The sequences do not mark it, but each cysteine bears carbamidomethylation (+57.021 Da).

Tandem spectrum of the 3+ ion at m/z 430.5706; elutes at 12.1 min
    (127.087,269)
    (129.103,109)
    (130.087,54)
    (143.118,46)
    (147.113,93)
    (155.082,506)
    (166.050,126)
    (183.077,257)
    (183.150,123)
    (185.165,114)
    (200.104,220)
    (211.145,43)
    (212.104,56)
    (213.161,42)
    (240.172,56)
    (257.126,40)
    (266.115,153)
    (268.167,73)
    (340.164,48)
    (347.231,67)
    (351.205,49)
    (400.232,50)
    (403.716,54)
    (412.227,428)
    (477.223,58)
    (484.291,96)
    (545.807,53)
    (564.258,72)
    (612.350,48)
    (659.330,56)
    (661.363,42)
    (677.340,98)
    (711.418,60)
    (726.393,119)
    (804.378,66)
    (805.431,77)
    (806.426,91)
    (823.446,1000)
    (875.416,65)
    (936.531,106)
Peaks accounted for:
147.113: y1+ +K
347.231: y3+ +SL
484.291: y4+ +H
612.350: y5+ +Q
726.393: y6+ +N
823.446: y7+ +P
412.227: y7++
936.531: y8+ +L
545.807: y10++ +GP
200.104: b2+ +AQ
257.126: b3+ +G
806.426: b8+
129.103: y1-H2O+
130.087: y1-NH3+
805.431: y7-H2O+
403.716: y7-NH3++
183.077: b2-NH3+
127.087: internal-GP-CO
155.082: internal-GP
183.150: internal-PL-CO
211.145: internal-PL
212.104: internal-PN
268.167: internal-GPL
340.164: internal-PNQ
477.223: internal-PNQH
564.258: internal-PNQHS
677.340: internal-PNQHSL
Interpretation: AQGPLPNQHSLK
Estimated confidence: very strong
Theoretical neutral mass: 1288.6888 Da | Error: +0.9 ppm | Share of listed intensity explained: 82% | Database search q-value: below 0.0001 | From protein: Angiomotin (AMOT, Q4VCS5) | Observed mass: 1288.690 Da

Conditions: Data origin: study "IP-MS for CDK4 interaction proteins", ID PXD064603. Organism: Homo sapiens. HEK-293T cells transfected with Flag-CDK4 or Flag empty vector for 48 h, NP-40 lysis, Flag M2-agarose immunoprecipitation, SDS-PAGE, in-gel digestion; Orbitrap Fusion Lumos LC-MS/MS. Sample conditions: strain: HEK-293T; material: cells; genotype: Flag-CDK4 overexpression; treatment: anti-Flag immunoprecipitation; time: 48 h after transfection; extract: Flag M2-agarose pull-down, SDS-PAGE. Enzymatic digestion was performed using trypsin. Tandem mass spectra were obtained on Orbitrap Fusion Lumos by means of HCD fragmentation.